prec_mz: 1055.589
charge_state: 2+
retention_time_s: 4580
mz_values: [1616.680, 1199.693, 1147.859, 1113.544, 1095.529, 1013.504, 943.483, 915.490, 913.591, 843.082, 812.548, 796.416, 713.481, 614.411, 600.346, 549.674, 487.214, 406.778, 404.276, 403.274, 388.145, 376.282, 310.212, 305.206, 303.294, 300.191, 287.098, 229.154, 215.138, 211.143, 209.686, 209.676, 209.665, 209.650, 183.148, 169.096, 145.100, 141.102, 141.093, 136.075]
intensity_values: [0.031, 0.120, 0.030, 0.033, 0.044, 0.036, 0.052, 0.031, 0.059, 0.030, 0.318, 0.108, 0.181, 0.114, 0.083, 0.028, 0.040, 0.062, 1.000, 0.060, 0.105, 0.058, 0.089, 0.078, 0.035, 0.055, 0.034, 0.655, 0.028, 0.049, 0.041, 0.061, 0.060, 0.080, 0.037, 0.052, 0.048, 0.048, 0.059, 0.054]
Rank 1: [iTRAQ8plex]-VPIVVTGNDFSTLYAPL
Confidence: very high
Mods: an iTRAQ 8-plex tag on the N-terminus
Molecular formula: C92[13C]7H156N21[15N]O28
Share of listed intensity explained: 72%
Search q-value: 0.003
Measured neutral mass: 2109.163 Da
Specificity: one end was not made by the enzyme
Fragment ions: b1+ 404.276, y2+ 229.154, b5+ 812.548, b4+ 713.481, b9+ 1199.693, b3+ 614.411, internal TGND 388.145, internal PIV 310.212, b6+ 913.591, a1+ 376.282, y3+ 300.191, imm Y 136.075, internal AP 169.096, y2-H2O+ 211.143, internal AP-CO 141.102, internal GND 287.098, internal TL 215.138

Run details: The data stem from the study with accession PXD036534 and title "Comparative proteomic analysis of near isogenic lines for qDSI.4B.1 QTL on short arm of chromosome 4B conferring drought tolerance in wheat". Sample species: Triticum aestivum. Sample conditions: strain: near-isogenic line pair qDSI.4B.1-8; material: flag leaf; time: 7 days after anthesis; fraction: 8. The proteins were cleaved with trypsin. Mass spectrometer used: Q Exactive HF.